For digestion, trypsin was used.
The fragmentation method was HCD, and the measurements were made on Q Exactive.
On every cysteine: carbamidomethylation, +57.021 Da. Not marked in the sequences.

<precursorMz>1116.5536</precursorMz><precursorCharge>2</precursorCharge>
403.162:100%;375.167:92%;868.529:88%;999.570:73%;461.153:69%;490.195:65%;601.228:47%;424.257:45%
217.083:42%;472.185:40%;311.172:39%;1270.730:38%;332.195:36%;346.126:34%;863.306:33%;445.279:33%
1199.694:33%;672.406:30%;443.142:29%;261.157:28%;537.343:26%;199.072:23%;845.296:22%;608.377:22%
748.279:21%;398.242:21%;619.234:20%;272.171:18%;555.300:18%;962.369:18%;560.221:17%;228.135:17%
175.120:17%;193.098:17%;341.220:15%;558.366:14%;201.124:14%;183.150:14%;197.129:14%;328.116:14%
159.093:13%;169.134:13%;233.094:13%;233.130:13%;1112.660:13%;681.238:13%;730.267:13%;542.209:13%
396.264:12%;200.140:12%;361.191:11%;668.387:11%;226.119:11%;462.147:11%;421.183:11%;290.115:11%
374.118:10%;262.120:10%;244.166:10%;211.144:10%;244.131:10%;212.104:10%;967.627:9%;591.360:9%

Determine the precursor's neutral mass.
The m/z less the proton mass (1.00728), all multiplied by 2, is 2231.093 Da.

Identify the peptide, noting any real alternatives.
[Gln->pyro-Glu]-QAGYSEEDVASIMPVNLLANK
How sure: 99%

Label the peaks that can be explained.
  261.157 y2
  332.195 y3
  445.279 y4
  558.366 y5
  672.406 y6
  868.529 y8
  999.570 y9
  1112.660 y10
  1199.694 y11
  1270.730 y12
  403.162 b4
  490.195 b5
  619.234 b6
  748.279 b7
  863.306 b8
  962.369 b9
  244.131 y2-NH3
  472.185 b5-H2O
  601.228 b6-H2O
  730.267 b7-H2O
  845.296 b8-H2O
  212.104 a3
  375.167 a4
  169.134 internal PV-CO
  197.129 internal PV
  199.072 internal SE-H2O
  200.140 internal NL-CO
  201.124 internal SI
  217.083 internal SE
  228.135 internal NL
  311.172 internal PVN
  328.116 internal SEE-H2O
  341.220 internal NLL
  346.126 internal SEE
  374.118 internal EED
  424.257 internal PVNL
  461.153 internal SEED
  537.343 internal PVNLL
  608.377 internal PVNLLA

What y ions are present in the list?
y2, y3, y4, y5, y6, y8, y9, y10, y11 and y12.

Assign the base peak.
The signal at m/z 403.162 corresponds to b4, namely the first 4 residues (QAGY), charge 1+.